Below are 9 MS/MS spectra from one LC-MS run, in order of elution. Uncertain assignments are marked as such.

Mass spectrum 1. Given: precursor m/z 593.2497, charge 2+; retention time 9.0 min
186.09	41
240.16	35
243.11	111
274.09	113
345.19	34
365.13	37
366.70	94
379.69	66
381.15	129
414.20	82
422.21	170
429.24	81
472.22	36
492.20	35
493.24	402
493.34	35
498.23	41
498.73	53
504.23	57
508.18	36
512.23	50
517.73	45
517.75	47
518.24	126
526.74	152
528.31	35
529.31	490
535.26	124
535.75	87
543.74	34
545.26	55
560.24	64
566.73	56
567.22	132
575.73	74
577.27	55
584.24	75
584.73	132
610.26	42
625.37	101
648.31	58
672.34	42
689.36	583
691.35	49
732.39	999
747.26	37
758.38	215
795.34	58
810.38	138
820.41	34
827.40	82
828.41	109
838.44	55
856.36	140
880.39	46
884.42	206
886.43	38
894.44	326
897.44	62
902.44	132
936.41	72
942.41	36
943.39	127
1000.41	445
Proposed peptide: GQGSS[Phospho]PVAM[Oxidation]QK - high
Fragment annotation:
* 689.36 = y6
* 1000.41 = y9
* 493.24 = y4
* 758.38 = y7-H3PO4
* 422.21 = y3
* 856.36 = y7
* 902.44 = y9-H3PO4
* 584.73 = precursor-NH3++
* 943.39 = y8
* 243.11 = b3
* 625.37 = y6-CH4SO
* 429.24 = y4-CH4SO
* 584.24 = precursor-H2O++
* 936.41 = y9-CH4SO
* 379.69 = y7-H3PO4++
* 672.34 = y6-NH3
* 186.09 = b2
* 747.26 = b8-NH3
* 492.20 = y9-NH3++
* 528.31 = y5-CH4SO
* 345.19 = y6++

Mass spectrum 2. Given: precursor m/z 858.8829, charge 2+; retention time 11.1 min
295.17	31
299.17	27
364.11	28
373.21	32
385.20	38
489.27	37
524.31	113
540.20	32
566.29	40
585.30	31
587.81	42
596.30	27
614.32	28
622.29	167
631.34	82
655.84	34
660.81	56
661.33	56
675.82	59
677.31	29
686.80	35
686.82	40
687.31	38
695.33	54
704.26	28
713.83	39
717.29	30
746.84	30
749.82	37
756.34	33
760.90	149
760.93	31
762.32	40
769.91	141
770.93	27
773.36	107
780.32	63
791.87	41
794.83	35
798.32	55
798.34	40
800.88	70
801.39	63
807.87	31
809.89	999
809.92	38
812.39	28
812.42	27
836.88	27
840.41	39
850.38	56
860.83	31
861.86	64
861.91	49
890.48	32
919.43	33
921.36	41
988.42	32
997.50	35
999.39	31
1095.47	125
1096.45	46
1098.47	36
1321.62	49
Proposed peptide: TKS[Phospho]PKPAES[Phospho]PQSATK - fairly high
Fragment annotation:
* 809.89 = precursor-H3PO4++
* 622.29 = b5
* 1095.47 = y10
* 524.31 = b5-H3PO4
* 773.36 = b7-NH3
* 631.34 = y6
* 780.32 = y7-H2O
* 660.81 = y12++
* 695.33 = y13-H3PO4++
* 798.34 = y7
* 997.50 = y10-H3PO4
* 299.17 = b3-H3PO4

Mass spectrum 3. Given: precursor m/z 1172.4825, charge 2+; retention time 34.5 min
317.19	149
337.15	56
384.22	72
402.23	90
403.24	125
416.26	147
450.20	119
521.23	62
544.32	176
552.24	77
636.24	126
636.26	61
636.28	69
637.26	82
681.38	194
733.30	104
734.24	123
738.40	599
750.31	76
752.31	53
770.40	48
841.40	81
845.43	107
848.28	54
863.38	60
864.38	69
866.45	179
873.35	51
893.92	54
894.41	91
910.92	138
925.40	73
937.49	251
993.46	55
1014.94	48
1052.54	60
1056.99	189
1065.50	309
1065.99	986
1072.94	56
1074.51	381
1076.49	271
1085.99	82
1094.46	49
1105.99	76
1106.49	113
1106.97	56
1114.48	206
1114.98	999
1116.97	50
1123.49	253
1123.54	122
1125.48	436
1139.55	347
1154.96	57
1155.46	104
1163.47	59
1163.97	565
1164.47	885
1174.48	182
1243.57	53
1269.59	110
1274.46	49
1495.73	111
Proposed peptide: QSLS[Phospho]S[Phospho]ADNLESDAQGHQVAAR - very low; else QS[Phospho]LS[Phospho]SADNLESDAQGHQVAAR - very low; else QS[Phospho]LSS[Phospho]ADNLESDAQGHQVAAR - very low
The peaks do not settle the modification site.
Fragment annotation (first sequence):
* 1164.47 = precursor-NH3++ iso1
* 738.40 = y7
* 1163.97 = precursor-NH3++
* 1139.55 = y11
* 1123.49 = precursor-H3PO4++
* 937.49 = y9
* 681.38 = y6
* 866.45 = y8
* 544.32 = y5
* 317.19 = y3
* 416.26 = y4
* 636.24 = b6-H3PO4
* 1495.73 = y14
* 841.40 = y16++
* 1052.54 = y10
* 1163.47 = precursor-H2O++

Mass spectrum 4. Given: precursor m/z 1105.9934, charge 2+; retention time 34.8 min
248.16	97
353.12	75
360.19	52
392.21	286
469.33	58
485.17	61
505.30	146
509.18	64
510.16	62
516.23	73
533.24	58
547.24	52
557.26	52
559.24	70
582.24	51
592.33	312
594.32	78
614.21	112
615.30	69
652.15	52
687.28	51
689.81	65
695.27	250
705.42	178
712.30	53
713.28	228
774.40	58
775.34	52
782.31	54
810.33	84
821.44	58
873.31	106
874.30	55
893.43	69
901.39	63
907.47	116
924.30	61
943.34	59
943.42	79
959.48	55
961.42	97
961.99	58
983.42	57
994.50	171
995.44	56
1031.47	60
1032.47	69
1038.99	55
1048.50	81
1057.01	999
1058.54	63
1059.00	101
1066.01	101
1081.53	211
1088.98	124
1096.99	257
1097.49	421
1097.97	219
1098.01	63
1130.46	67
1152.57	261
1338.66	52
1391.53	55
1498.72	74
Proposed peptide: KGSSS[Phospho]SVC[Carbamidomethyl]SVASSSDISLGSTK - low; else KGS[Phospho]SSSVC[Carbamidomethyl]SVASSSDISLGSTK - very low; else KGSS[Phospho]SSVC[Carbamidomethyl]SVASSSDISLGSTK - very low; else KGSSSS[Phospho]VC[Carbamidomethyl]SVASSSDISLGSTK - very low
The peaks do not settle the modification site.
Fragment annotation (first sequence):
* 1057.01 = precursor-H3PO4++
* 1097.49 = precursor-NH3++
* 592.33 = y6
* 392.21 = y4
* 1152.57 = y12
* 1096.99 = precursor-H2O++
* 695.27 = b7-H2O
* 713.28 = b7
* 1081.53 = y11
* 705.42 = y7
* 994.50 = y10
* 505.30 = y5
* 907.47 = y9
* 614.21 = b6
* 873.31 = b8
* 248.16 = y2
* 961.42 = b10-H3PO4
* 810.33 = b16++
* 1498.72 = y15
* 516.23 = b6-H3PO4
* 615.30 = b7-H3PO4
* 1032.47 = b11-H3PO4
* 1130.46 = b11
* 509.18 = b5-H2O
* 901.39 = b18-H2O++
* 510.16 = b5-NH3
* 943.34 = b9-NH3
* 1391.53 = b14
* 360.19 = b4
* 775.34 = b8-H3PO4
* 1338.66 = y14
* 687.28 = b14-H2O++

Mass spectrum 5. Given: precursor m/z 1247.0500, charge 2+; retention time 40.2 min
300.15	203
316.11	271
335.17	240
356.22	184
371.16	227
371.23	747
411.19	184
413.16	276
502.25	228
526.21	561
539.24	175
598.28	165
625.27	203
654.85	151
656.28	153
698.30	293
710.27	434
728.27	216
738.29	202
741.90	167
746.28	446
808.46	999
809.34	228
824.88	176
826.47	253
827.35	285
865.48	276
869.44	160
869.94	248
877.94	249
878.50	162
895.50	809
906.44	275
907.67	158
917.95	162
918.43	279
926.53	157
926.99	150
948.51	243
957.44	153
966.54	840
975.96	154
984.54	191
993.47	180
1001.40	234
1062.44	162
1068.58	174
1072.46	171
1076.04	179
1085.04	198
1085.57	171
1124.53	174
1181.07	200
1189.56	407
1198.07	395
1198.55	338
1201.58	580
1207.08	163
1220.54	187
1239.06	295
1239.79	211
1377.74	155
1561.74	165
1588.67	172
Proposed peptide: EDALDDSVSSSSVHASPLASS[Phospho]PVR - fairly high; else EDALDDSVSSSSVHASPLAS[Phospho]SPVR - very low
The peaks do not settle the modification site.
Fragment annotation (first sequence):
* 808.46 = y8-H3PO4
* 966.54 = y10-H3PO4
* 895.50 = y9-H3PO4
* 371.23 = y3
* 1201.58 = y11
* 526.21 = b5-H2O
* 746.28 = b7
* 1198.07 = precursor-H3PO4++
* 827.35 = b8-H2O
* 906.44 = y8
* 1001.40 = b10-H2O
* 728.27 = b7-H2O
* 300.15 = DAL internal
* 625.27 = y5
* 411.19 = b4-H2O
* 993.47 = y9
* 1076.04 = y22-H3PO4++
* 824.88 = y16++
* 1561.74 = y15
* 917.95 = y18++

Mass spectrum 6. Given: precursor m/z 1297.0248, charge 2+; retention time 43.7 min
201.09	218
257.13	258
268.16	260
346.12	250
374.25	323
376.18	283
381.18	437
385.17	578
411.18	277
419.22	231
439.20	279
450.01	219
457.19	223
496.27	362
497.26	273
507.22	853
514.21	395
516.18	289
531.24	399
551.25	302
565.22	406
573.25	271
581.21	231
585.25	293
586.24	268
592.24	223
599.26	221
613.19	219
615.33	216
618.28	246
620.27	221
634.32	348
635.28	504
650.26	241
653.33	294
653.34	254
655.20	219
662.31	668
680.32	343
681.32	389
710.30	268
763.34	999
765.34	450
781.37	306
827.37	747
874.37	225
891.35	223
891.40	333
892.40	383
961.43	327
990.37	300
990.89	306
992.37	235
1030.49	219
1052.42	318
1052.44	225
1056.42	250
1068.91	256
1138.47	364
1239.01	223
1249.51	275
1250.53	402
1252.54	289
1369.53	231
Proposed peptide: EALDSSLES[Phospho]TLDNSC[Carbamidomethyl]QGAQMDNK - low; else EALDSSLEST[Phospho]LDNSC[Carbamidomethyl]QGAQMDNK - very low; else EALDSS[Phospho]LESTLDNSC[Carbamidomethyl]QGAQMDNK - very low; else EALDS[Phospho]SLESTLDNSC[Carbamidomethyl]QGAQMDNK - very low
The peaks do not settle the modification site.
Fragment annotation (first sequence):
* 763.34 = y7
* 507.22 = y4
* 827.37 = b8-H2O
* 635.28 = y5
* 1138.47 = y10
* 891.40 = y8
* 585.25 = b6-H2O
* 376.18 = y3
* 411.18 = b4-H2O
* 257.13 = QGA internal
* 346.12 = C[Carbamidomethyl]QG internal
* 874.37 = y8-NH3
* 201.09 = b2

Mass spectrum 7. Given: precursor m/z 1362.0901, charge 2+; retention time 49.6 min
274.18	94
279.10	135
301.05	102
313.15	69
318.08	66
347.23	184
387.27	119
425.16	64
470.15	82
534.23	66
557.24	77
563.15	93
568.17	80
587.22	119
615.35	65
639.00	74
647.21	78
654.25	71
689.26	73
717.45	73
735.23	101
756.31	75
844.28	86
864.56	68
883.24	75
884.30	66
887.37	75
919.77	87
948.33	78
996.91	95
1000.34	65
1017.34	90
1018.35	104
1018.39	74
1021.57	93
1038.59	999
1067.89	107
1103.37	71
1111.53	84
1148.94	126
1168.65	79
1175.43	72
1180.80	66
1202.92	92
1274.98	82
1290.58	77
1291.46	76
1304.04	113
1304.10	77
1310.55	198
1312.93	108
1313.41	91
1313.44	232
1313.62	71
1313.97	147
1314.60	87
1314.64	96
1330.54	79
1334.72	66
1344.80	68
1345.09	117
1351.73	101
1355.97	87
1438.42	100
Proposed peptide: VDENENC[Carbamidomethyl]SSLGS[Phospho]PSEPPQTLDLVR - low; else VDENENC[Carbamidomethyl]SS[Phospho]LGSPSEPPQTLDLVR - very low
The peaks do not settle the modification site.
Fragment annotation (first sequence):
* 1038.59 = y9
* 387.27 = y3
* 587.22 = b5
* 1304.04 = y23-NH3++
* 1018.35 = b9-NH3
* 1351.73 = y12
* 1021.57 = y9-NH3
* 1017.34 = b9-H2O
* 844.28 = b7-NH3
* 948.33 = b8
* 1334.72 = y12-NH3

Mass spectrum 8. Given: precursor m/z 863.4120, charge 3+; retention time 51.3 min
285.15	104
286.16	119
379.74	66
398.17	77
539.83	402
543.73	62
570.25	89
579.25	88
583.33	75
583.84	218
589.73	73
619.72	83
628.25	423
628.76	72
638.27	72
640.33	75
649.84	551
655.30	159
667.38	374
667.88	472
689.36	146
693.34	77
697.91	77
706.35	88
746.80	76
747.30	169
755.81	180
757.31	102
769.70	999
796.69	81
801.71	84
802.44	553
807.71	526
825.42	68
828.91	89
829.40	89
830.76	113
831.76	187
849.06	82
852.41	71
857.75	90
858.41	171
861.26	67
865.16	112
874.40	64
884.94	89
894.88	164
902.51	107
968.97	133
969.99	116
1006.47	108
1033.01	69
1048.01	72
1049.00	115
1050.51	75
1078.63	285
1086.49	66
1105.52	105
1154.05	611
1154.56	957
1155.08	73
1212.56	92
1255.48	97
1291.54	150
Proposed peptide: GSGRS[Phospho]S[Phospho]PAPNLAPASPGPAQLQLVR - very low; else GS[Phospho]GRSS[Phospho]PAPNLAPASPGPAQLQLVR - very low; else GS[Phospho]GRS[Phospho]SPAPNLAPASPGPAQLQLVR - very low
The peaks do not settle the modification site.
Fragment annotation (first sequence):
* 667.88 = y13++ iso1
* 628.25 = b12++
* 539.83 = y10++
* 667.38 = y13++
* 1078.63 = y10
* 755.81 = b15++
* 830.76 = precursor-H3PO4+++
* 1255.48 = b12
* 746.80 = b15-H2O++
* 583.33 = y11++
* 543.73 = b11-H3PO4++

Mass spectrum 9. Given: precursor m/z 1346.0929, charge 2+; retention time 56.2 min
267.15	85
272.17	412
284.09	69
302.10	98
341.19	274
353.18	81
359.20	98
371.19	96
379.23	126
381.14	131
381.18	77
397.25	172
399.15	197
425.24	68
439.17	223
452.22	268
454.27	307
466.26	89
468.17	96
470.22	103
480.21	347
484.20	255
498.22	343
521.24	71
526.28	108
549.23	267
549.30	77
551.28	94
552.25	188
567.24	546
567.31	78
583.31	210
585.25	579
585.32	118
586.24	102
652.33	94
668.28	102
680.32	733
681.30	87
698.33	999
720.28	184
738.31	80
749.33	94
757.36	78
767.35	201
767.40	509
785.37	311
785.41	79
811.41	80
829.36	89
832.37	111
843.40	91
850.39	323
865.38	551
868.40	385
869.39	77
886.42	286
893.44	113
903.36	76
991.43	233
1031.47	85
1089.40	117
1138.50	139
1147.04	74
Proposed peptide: EGDPVSLSTPLETEFGS[Phospho]PSELS[Phospho]PR - fairly high
Fragment annotation:
* 698.33 = b7
* 680.32 = b7-H2O
* 585.25 = b6
* 865.38 = y7
* 567.24 = b6-H2O
* 767.40 = y7-H3PO4
* 272.17 = y2
* 868.40 = b9-H2O
* 480.21 = b5-H2O
* 498.22 = b5
* 785.37 = b8
* 454.27 = y4-H3PO4
* 886.42 = b9
* 341.19 = y3-H3PO4
* 991.43 = y9-H3PO4
* 439.17 = y3
* 583.31 = y5-H3PO4
* 767.35 = b8-H2O
* 399.15 = b4
* 552.25 = y4
* 397.25 = PVSL internal
* 1138.50 = y10-H3PO4
* 381.14 = b4-H2O
* 585.32 = PVSLST internal
* 1089.40 = y9
* 470.22 = a5
* 302.10 = b3
* 681.30 = y5
* 903.36 = y15++
* 284.09 = b3-H2O

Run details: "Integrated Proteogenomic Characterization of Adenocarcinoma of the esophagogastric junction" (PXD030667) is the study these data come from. Sample origin: Homo sapiens. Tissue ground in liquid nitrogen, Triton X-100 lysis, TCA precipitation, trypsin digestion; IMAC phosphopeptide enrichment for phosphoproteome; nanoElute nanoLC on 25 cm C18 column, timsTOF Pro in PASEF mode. Enzymatic digestion was performed using trypsin.